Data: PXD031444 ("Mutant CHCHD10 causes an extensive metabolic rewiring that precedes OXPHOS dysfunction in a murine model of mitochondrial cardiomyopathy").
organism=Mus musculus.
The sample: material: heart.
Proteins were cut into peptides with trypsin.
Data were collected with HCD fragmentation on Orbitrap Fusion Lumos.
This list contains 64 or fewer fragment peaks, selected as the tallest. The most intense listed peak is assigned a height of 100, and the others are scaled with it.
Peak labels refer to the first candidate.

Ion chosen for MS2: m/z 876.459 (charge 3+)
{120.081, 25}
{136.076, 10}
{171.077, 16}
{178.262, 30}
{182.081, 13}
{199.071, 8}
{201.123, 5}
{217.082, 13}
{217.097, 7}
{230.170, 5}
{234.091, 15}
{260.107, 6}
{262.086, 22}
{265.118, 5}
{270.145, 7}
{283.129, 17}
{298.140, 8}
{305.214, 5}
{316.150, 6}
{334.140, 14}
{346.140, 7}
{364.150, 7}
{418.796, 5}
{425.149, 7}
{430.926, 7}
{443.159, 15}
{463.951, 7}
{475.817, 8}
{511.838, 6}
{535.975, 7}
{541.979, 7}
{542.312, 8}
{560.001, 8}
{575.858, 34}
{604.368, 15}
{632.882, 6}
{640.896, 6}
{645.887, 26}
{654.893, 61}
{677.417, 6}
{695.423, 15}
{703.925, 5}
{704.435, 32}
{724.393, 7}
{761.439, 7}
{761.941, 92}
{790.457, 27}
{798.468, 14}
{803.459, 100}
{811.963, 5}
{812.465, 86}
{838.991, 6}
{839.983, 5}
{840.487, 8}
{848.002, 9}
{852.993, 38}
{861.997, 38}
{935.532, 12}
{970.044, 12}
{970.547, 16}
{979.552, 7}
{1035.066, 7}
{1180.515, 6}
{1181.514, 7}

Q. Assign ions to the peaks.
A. imm F = 120.08 | imm Y = 136.08 | y1 = 182.08 | int DT-H2O = 199.07 | int TV = 201.12 | int DT = 217.08 | int C(cam)T-CO = 234.09 | int VC(cam) = 260.11 | int C(cam)T = 262.09 | y2-H2O = 265.12 | y2 = 283.13 | int TVD-H2O = 298.14 | cleaved tag = 305.21 | int TVD = 316.15 | int FSE-H2O = 346.14 | int FSE = 364.15 | b2²⁺ = 418.80 | y3-H2O = 425.15 | y3 = 443.16 | b3²⁺ = 475.82 | b5²⁺ = 575.86 | b6²⁺ = 604.37 | b7-H2O²⁺ = 645.89 | b7²⁺ = 654.89 | b8-H2O²⁺ = 695.42 | b9²⁺ = 761.94 | b10-H2O²⁺ = 803.46 | b10²⁺ = 812.47 | b11-H2O²⁺ = 852.99 | b11²⁺ = 862.00 | b12²⁺ = 935.53 | b13-H2O²⁺ = 970.04 | b13-H2O²⁺ isotope = 970.55

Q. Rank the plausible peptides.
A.
#1 (tmtpro)-K(tmtpro)VNAEGTVDTVFSEVC(cam)TY [0.99]

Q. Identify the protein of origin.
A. Adenylate kinase isoenzyme 1 (Ak1, Q9R0Y5), residues 172 to 189.

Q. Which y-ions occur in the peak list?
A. y1, y2 and y3.

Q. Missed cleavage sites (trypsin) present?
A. The peptide has 1, after K1.